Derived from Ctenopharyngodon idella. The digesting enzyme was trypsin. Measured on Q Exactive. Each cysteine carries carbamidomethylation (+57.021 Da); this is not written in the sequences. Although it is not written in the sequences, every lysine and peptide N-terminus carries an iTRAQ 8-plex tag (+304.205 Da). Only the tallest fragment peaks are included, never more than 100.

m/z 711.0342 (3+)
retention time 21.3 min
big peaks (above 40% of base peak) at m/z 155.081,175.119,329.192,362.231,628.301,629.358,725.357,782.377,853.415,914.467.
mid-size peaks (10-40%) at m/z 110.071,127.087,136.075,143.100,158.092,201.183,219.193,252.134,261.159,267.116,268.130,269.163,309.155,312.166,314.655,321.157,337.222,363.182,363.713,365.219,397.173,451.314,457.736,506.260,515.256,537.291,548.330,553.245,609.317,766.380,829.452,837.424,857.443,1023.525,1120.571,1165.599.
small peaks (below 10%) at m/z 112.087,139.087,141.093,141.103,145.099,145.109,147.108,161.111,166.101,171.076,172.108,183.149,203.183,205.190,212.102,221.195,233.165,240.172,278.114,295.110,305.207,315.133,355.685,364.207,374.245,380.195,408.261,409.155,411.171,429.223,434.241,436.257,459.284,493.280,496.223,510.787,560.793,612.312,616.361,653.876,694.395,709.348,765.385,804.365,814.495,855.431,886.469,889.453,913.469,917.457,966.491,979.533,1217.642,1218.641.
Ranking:
1. GPP(ox)GPMGPPGLAGPP(ox)GEPGR (70%)
Ions assigned: 175.119 (y1 +R); 329.192 (y3 +PG); 515.256 (y5 +GE); 628.301 (y6 +P(ox)); 314.655 (y6 2+); 725.357 (y7 +P); 363.182 (y7 2+); 782.377 (y8 +G); 853.415 (y9 +A); 966.491 (y10 +L); 1023.525 (y11 +G); 1120.571 (y12 +P); 560.793 (y12 2+); 609.317 (y13 2+ +P); 362.231 (b1 +G); 459.284 (b2 +P); 629.358 (b4 +P(ox)G); 857.443 (b6 +PM); 914.467 (b7 +G); 1165.599 (b10 +PPG); 158.092 (y1-NH3); 312.166 (y3-NH3); 829.452 (a6); 886.469 (a7); 127.087 (internal-GP-CO); 155.081 (internal-GP); 171.076 (internal-P(ox)G); 252.134 (internal-GPP); 268.130 (internal-PP(ox)G); 309.155 (internal-GPPG); 365.219 (internal-PPGL); 397.173 (internal-PP(ox)GE); 436.257 (internal-PPGLA); 496.223 (internal-PP(ox)GPM); 553.245 (internal-PP(ox)GPMG); 112.087 (Imm-R-NH3)